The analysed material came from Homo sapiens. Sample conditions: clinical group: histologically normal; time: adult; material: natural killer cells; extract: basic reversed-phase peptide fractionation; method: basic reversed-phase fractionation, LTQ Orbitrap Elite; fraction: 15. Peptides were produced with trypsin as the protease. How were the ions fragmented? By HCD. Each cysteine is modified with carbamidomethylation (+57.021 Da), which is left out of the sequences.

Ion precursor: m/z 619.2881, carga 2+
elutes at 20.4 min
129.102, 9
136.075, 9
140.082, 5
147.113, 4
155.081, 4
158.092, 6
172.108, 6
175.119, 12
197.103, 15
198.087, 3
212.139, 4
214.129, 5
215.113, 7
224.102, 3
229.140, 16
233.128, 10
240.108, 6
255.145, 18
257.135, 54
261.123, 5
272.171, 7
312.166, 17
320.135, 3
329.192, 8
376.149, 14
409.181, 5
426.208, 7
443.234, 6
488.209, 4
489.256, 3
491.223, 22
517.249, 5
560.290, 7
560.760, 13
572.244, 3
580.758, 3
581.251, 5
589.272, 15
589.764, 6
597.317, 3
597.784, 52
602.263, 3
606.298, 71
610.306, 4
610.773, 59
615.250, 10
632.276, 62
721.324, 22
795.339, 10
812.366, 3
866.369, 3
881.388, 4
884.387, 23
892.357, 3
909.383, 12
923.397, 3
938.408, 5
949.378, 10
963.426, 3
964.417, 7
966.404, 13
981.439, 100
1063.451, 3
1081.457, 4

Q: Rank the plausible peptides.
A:
1. (carb)-GRPYDYNGPR | firm

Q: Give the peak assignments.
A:
  136.075 immonium Y
  155.081 int GP
  158.092 y1-17
  175.119 y1
  229.140 a2
  233.128 int PY-28
  240.108 b2-17
  255.145 y2-17
  257.135 b2
  261.123 int PY
  272.171 y2
  312.166 y3-17
  329.192 y3
  376.149 int PYD
  426.208 y4-17
  443.234 y4
  489.256 a4
  491.223 y8^2+
  517.249 b4
  560.760 y9-17^2+
  589.272 y5-17
  606.298 y5
  610.773 p-17^2+
  615.250 b5-17
  632.276 b5
  721.324 y6
  795.339 b6
  866.369 y7-18
  881.388 a7
  884.387 y7
  892.357 b7-17
  909.383 b7
  938.408 a8
  949.378 b8-17
  963.426 y8-18
  964.417 y8-17
  966.404 b8
  981.439 y8
  1063.451 b9

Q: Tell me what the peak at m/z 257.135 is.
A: The peak at m/z 257.135 belongs to b2, i.e. the first 2 residues (GR), charge 1+.

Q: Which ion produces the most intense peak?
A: m/z 981.439 is due to y8, that is, the last 8 residues (PYDYNGPR), charge 1+.

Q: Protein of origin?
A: Protein disulfide-isomerase A4 (PDIA4, P13667), residues 261 to 270.

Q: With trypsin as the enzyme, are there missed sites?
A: None present.